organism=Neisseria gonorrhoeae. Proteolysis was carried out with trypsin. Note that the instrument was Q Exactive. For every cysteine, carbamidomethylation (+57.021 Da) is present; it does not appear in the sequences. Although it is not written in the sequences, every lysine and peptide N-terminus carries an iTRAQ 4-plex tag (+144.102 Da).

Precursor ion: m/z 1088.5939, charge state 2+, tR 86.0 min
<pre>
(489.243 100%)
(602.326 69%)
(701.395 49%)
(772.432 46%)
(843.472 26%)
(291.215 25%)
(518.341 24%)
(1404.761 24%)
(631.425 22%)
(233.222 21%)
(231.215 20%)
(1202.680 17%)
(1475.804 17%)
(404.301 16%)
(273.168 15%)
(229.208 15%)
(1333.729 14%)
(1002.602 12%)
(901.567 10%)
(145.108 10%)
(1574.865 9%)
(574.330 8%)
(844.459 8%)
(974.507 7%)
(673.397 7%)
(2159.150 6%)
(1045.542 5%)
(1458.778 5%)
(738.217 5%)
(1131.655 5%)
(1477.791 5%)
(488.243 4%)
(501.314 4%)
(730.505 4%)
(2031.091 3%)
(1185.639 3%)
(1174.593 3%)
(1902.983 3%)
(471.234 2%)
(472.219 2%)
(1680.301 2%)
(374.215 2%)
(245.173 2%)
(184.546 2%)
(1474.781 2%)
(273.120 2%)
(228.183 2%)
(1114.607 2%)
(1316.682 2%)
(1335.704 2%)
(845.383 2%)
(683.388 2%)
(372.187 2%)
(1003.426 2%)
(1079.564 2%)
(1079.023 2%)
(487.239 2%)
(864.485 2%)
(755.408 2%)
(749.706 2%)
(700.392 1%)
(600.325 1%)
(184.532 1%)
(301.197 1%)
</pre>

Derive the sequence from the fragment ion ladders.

The neutral mass calculated from the precursor m/z 1088.5939 and charge 2+ is 2175.173 Da.

y series | from C-terminus | start H2O + H+ (19.018):
y1 291.215: +272.197 = K(+144.10)
y2 404.301: +113.086 = L/I
y3 518.341: +114.040 = N
y4 631.425: +113.084 = L/I
y5 730.505: +99.080 = V
y7 901.567: +171.062 = a gap that may be G + N (this step gives no order)
y8 1002.602: +101.035 = T
y9 1131.655: +129.053 = E
y10 1202.680: +71.025 = A
y11 1333.729: +131.049 = M
y12 1404.761: +71.032 = A
y13 1475.804: +71.043 = A
y14 1574.865: +99.061 = V
How far from the last y ion to MH+? 601.32 = a stretch of undetermined residues

b series from the N-terminal end, starting value H+ (1.007):
b1 273.168: +272.161 = Q with the terminal +144.10
b2 374.215: +101.047 = T
b3 489.243: +115.028 = D
b4 602.326: +113.083 = L/I
b5 701.395: +99.069 = V
b6 772.432: +71.037 = A
b7 843.472: +71.040 = A
b8 974.507: +131.035 = M
b9 1045.542: +71.035 = A
b10 1174.593: +129.051 = E

From these steps alone: QTDLVAAMAET<171.062>VLNLK. Each L may be isoleucine.

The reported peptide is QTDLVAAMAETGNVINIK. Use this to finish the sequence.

Gap 171.062 -> GN (171.064)
Peptide mass: 2175.181 Da (calculated).

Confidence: 0.99
Identified fragments:
489.243,b3
602.326,b4
701.395,b5
772.432,b6
843.472,b7
291.215,y1
518.341,y3
1404.761,y12
631.425,y4
1202.680,y10
1475.804,y13
404.301,y2
273.168,b1
1333.729,y11
1002.602,y8
901.567,y7
145.108,intact tag
1574.865,y14
574.330,a4
974.507,b8
673.397,a5
1045.542,b9
1458.778,y13-NH3
1131.655,y9
501.314,y3-NH3
730.505,y5
1174.593,b10
471.234,b3-H2O
472.219,b3-NH3
374.215,b2
245.173,a1
273.120,internal TGN
1114.607,y9-NH3
1316.682,y11-NH3
683.388,b5-H2O
372.187,internal TGNV
755.408,b6-NH3